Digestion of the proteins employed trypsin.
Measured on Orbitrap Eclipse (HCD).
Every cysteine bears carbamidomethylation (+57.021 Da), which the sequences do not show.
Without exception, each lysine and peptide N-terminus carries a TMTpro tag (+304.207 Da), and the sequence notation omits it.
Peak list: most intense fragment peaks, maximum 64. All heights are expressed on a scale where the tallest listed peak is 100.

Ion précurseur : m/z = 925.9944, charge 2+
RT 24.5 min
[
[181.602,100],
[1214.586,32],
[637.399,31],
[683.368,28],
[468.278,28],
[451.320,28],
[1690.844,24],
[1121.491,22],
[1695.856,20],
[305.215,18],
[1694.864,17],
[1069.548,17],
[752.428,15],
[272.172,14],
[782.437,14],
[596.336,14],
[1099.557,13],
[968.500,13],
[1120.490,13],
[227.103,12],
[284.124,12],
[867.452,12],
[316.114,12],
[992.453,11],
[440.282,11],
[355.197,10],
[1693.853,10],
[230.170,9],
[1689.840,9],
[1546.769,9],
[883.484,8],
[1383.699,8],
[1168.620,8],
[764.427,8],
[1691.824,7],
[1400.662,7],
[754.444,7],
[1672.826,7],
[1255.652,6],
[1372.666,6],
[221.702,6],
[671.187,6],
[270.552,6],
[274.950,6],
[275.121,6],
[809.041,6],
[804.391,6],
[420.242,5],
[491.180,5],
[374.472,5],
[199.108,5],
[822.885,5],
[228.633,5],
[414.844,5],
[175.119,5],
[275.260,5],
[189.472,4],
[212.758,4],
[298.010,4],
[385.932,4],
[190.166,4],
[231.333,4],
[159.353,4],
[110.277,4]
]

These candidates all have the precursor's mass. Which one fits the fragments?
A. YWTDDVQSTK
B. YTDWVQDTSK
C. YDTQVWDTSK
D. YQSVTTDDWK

Option D.

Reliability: confident
Fragment annotation: 305.215 intact tag, 440.282 a1, 451.320 y1, 468.278 b1, 596.336 b2, 637.399 y2, 683.368 b3, 752.428 y3, 754.444 a4, 764.427 b4-H2O, 782.437 b4, 867.452 y4, 883.484 b5, 968.500 y5, 1069.548 y6, 1099.557 b7, 1168.620 y7, 1214.586 b8, 1255.652 y8, 1372.666 a9, 1383.699 y9, 1400.662 b9